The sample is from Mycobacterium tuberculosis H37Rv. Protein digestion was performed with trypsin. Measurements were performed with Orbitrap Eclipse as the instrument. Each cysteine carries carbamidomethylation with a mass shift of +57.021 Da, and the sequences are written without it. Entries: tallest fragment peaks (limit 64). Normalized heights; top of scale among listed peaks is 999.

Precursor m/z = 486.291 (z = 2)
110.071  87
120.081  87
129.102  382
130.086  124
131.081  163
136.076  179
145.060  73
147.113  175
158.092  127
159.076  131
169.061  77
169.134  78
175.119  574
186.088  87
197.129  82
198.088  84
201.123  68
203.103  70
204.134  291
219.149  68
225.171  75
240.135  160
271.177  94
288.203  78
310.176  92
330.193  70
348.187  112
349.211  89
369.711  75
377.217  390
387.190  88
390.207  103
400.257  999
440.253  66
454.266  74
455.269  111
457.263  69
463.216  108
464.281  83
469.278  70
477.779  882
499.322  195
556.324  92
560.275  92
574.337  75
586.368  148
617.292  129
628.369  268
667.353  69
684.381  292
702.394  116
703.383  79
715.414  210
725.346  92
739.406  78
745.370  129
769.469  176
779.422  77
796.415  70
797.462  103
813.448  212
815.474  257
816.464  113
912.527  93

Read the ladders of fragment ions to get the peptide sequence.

The precursor, m/z 486.291 with charge state 2+, has neutral mass 970.567 Da.

y-ion ladder, read starting at the C-terminus, from H2O plus a proton (19.018):
y1 175.119: +156.101 = R
y2 288.203: +113.084 = L/I
y? 574.337: +286.134 = a gap that this step does not resolve
y? 702.394: +128.057 = Q
y? 815.474: +113.080 = L/I
Remainder from the last y ion to MH+: 156.10 = R

Reading from the N-terminal end, the b series starts at a proton (1.007):
b? 556.324: +555.317 = a gap that this step does not resolve
b? 684.381: +128.057 = Q
b? 797.462: +113.081 = L/I
Subtract the last b ion from the whole peptide (MH+, less water): 156.10 = R

From b 556.324, y 574.337 and the neutral mass: 158.08 = a gap (could be A + S, or G + T, in either order)

Together the steps give RLQ[gap 158.08]QLR, with each open stretch written as its mass. Leu and Ile weigh the same, so both are written L.

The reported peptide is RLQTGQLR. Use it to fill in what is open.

- TG: calculated 158.069, observed 158.08
Peptide mass: 970.567 Da (calculated).

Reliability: 0.99
Peak identities:
* 158.092 = y1-NH3
* 175.119 = y1
* 271.177 = y2-NH3
* 288.203 = y2
* 477.779 = prec-NH3++
* 556.324 = b5
* 574.337 = y5
* 667.353 = b6-NH3
* 684.381 = b6
* 702.394 = y6
* 769.469 = a7
* 797.462 = b7
* 815.474 = y7
Further peaks fit a co-eluting peptide: ASGQEVPVGK, 2+, precursor 486.26. Ions: y1 147.113, b2 159.076, y2 204.134, y4 400.257, y5 499.322, y6 628.369, y8 813.448